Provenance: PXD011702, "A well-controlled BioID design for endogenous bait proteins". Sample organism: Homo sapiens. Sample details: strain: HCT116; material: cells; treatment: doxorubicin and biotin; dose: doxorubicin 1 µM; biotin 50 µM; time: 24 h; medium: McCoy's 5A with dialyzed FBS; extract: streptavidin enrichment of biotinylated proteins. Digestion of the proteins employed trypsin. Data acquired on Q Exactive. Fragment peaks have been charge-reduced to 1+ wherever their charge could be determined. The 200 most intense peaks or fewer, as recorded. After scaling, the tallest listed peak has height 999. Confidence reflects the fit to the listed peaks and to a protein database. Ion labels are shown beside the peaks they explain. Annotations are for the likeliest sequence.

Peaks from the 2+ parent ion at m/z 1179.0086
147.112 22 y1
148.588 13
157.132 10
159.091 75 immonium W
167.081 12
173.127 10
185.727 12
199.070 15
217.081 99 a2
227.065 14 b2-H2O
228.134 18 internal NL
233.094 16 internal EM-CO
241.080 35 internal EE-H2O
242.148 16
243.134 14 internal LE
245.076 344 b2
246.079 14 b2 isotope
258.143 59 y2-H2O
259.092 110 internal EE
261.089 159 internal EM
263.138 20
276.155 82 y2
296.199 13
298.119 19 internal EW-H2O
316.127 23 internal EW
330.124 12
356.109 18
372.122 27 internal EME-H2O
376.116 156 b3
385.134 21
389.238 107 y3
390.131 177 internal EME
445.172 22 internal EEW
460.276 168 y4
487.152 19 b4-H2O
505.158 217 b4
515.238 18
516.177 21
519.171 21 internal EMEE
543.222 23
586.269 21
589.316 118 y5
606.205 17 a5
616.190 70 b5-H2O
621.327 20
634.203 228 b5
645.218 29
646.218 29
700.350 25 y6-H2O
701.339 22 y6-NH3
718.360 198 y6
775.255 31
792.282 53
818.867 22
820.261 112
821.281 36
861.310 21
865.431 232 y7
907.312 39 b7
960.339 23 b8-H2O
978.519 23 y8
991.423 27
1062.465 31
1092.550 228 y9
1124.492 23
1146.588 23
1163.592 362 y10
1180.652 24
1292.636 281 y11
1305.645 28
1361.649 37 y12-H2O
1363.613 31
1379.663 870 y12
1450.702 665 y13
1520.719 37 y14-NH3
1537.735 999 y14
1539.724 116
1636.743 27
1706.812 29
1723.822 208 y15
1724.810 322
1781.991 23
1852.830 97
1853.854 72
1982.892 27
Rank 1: DEMEEWSASEANLFEEALEK (99%)
PTMs: none; Formula: C101H149N23O40S; Calculated mass: 2356.0053 Da; Error: -1.1 ppm; Bond coverage: 18 of 19